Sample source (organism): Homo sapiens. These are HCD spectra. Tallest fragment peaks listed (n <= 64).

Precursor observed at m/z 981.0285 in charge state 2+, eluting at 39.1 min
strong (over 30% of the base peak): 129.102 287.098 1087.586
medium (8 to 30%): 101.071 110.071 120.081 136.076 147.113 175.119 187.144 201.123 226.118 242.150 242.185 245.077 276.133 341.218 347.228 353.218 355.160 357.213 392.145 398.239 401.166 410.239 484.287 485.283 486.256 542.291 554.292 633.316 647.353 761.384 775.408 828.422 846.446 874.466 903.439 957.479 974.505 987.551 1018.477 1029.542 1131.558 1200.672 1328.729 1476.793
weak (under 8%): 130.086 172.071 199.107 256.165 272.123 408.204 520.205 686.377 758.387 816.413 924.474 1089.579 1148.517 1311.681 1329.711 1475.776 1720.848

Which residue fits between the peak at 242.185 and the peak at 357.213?
A gap of 115.028 fits aspartate (D), residue mass 115.027.

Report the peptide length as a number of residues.
A total of 16 residues.

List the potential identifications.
{"IKDEFQLLQAQYHSLK": "confident"}

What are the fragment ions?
{"y1": 147.11, "y3": 347.23, "y4": 484.29, "y5": 647.35, "y6": 775.41, "y7": 846.45, "y8": 974.51, "y9": 1087.59, "y10": 1200.67, "y11": 1328.73, "b2": 242.19, "b3": 357.21, "b4": 486.26, "b6": 761.38, "b7": 874.47, "b8": 987.55, "y1-H2O": 129.10, "y1-NH3": 130.09, "y6-NH3": 758.39, "y8-NH3": 957.48, "SL internal": 201.12, "QL internal": 242.15, "DE internal": 245.08, "FQ internal": 276.13, "DEF internal": 392.15, "DEFQ internal": 520.21, "imm(Q)": 101.07, "imm(H)": 110.07, "imm(F)": 120.08, "imm(Y)": 136.08}

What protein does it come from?
TLE family member 5 (TLE5, Q08117), residues 29 to 44.

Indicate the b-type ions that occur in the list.
b2, b3, b4, b6, b7 and b8.

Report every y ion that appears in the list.
y1, y3, y4, y5, y6, y7, y8, y9, y10 and y11.

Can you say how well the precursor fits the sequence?
Using the theoretical m/z of 981.0282, one obtains an error of +0.3 ppm.